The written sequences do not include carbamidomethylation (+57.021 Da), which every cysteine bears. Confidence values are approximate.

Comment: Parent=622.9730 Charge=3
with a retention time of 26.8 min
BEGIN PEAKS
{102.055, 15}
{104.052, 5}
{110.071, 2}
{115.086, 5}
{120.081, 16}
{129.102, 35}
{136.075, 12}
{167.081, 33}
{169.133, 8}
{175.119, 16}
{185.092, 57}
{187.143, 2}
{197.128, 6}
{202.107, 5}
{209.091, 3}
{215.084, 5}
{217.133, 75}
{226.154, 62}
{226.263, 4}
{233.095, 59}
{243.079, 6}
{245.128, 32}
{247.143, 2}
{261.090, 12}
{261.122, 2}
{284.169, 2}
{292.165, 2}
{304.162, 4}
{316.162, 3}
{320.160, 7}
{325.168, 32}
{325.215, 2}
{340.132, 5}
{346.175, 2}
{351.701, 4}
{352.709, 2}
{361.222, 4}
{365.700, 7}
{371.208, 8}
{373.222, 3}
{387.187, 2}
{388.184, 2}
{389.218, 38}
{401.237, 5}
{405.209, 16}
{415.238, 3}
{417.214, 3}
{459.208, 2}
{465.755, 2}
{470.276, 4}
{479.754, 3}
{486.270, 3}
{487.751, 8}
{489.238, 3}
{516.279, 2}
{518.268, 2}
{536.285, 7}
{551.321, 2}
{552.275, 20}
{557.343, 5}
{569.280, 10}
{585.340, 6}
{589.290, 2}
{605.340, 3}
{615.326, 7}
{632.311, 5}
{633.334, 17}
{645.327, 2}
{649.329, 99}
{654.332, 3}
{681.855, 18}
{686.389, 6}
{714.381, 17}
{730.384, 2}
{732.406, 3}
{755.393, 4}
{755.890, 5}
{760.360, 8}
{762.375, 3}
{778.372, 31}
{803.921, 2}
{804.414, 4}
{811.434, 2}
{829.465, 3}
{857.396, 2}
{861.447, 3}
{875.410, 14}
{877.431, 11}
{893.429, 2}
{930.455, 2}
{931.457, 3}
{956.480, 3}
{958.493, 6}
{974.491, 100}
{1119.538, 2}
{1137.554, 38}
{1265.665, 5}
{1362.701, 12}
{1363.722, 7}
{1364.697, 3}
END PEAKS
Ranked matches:
* EMPFPKYPVEPFTER, confident
Modifications: none
Calculated monoisotopic mass: 1865.9022 Da
Intensity explained: 75%
Bond coverage: 13 of 14
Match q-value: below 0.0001
Precursor neutral mass: 1865.897 Da
Residues whose order the peaks leave open: E1-M2
Peaks accounted for:
| m/z | ion |
|---|---|
| 102.06 | a1 |
| 104.05 | imm. M |
| 120.08 | imm. F |
| 136.08 | imm. Y |
| 169.13 | internal-PV-CO |
| 175.12 | y1 |
| 197.13 | internal-PV |
| 217.13 | internal-PF-CO |
| 226.15 | internal-PK |
| 233.10 | a2 |
| 243.08 | b2-H2O |
| 245.13 | internal-PF |
| 261.09 | b2 |
| 261.12 | internal-YP |
| 292.17 | internal-KY |
| 304.16 | y2 |
| 316.16 | y5-H2O 2+ |
| 325.17 | y5 2+ |
| 340.13 | b3-H2O |
| 346.18 | internal-PFT |
| 373.22 | internal-FPK |
| 388.18 | y3-NH3 |
| 389.22 | internal-PKY |
| 405.21 | y3 |
| 470.28 | internal-PFPK |
| 486.27 | internal-PKYP |
| 487.75 | y8 2+ |
| 536.29 | internal-FPKY |
| 552.28 | y4 |
| 569.28 | y9 2+ |
| 585.34 | internal-PKYPV |
| 633.33 | y10 2+ |
| 649.33 | y5 |
| 681.86 | y11 2+ |
| 714.38 | internal-PKYPVE |
| 755.39 | y12 2+ |
| 755.89 | y12 2+ isotope |
| 760.36 | y6-H2O |
| 778.37 | y6 |
| 803.92 | y13 2+ |
| 875.41 | b7-H2O |
| 877.43 | y7 |
| 893.43 | b7 |
| 956.48 | y8-H2O |
| 974.49 | y8 |
| 1119.54 | y9-H2O |
| 1137.55 | y9 |
| 1362.70 | y11 |

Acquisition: For digestion, trypsin was used. Instrument used: Orbitrap Exploris 480.